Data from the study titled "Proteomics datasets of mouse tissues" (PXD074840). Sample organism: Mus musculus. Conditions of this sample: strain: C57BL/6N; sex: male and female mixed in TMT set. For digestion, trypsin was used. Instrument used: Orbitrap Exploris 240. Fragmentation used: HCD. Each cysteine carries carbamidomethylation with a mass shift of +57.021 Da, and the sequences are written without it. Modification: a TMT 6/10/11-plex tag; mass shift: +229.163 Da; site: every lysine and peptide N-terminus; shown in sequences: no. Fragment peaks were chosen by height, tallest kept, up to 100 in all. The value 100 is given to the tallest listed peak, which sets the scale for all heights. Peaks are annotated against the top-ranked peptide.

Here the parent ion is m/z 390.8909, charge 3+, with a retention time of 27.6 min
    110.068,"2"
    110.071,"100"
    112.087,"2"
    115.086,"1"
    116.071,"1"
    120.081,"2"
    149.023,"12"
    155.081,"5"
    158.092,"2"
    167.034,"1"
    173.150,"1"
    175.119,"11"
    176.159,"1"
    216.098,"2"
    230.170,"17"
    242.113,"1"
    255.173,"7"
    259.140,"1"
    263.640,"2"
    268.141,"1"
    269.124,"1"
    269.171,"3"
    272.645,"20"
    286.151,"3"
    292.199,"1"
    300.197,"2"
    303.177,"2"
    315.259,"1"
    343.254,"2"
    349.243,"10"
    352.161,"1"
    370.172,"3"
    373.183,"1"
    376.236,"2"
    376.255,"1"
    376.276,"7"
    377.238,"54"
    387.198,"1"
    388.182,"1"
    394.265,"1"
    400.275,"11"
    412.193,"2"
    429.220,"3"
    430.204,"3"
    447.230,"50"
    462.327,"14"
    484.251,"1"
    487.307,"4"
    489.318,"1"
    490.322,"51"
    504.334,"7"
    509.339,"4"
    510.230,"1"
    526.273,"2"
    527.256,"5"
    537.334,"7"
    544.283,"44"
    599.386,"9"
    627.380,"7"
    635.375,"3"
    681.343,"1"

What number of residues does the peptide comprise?
8 residues.

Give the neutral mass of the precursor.
1169.651 Da, from (m/z − 1.00728) × 3.

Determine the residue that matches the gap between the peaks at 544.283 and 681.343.
The two peaks differ by 137.060; this matches histidine (H), residue mass 137.059.

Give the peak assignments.
m/z 175.12: y1 +R
m/z 303.18: y2 +Q
m/z 447.23: y4 +GS
m/z 544.28: y5 +P
m/z 272.65: y5++
m/z 681.34: y6 +H
m/z 377.24: b1 +F
m/z 490.32: b2 +L
m/z 627.38: b3 +H
m/z 158.09: y1-NH3
m/z 286.15: y2-NH3
m/z 373.18: y3-NH3
m/z 429.22: y4-H2O
m/z 430.20: y4-NH3
m/z 526.27: y5-H2O
m/z 527.26: y5-NH3
m/z 263.64: y5-H2O++
m/z 349.24: a1
m/z 462.33: a2
m/z 599.39: a3
m/z 155.08: internal PG
m/z 216.10: internal SQ
m/z 242.11: internal PGS
m/z 370.17: internal PGSQ
m/z 110.07: immonium H
m/z 112.09: immonium R-NH3
m/z 120.08: immonium F
m/z 230.17: whole tag

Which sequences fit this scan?
FLHPGSQR
Probability correct: 0.99

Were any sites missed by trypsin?
No missed sites.

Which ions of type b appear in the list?
b1, b2 and b3.

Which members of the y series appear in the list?
y1, y2, y4, y5 and y6.

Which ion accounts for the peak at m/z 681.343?
The ion y6 accounts for m/z 681.343: the last 6 residues (HPGSQR), charge 1+.